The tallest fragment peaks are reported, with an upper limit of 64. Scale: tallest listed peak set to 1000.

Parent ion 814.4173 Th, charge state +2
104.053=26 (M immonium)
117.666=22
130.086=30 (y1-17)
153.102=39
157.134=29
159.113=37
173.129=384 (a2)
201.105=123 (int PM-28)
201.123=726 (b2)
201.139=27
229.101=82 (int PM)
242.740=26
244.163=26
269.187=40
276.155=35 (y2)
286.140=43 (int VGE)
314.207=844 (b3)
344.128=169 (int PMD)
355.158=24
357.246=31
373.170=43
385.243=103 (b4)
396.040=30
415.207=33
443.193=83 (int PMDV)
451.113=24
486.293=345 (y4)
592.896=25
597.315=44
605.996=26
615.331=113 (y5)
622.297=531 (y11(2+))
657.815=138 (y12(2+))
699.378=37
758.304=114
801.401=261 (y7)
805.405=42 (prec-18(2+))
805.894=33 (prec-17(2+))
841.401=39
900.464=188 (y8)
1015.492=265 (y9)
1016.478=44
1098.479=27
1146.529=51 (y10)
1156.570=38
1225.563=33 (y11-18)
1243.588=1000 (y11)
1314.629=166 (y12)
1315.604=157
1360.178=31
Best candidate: SLLAPMDVGEEPLEK
How sure: very high, 99%
Error: +1.6 ppm; Bonds covered: 10 of 14; Measured neutral mass: 1626.820 Da; Order not fixed by the main ion series: S1-L2, G9-E10, P12-L13, E14-K15

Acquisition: Organism: Homo sapiens. The sample: method: Q Exactive, LC-MS/MS. Fragmentation = HCD.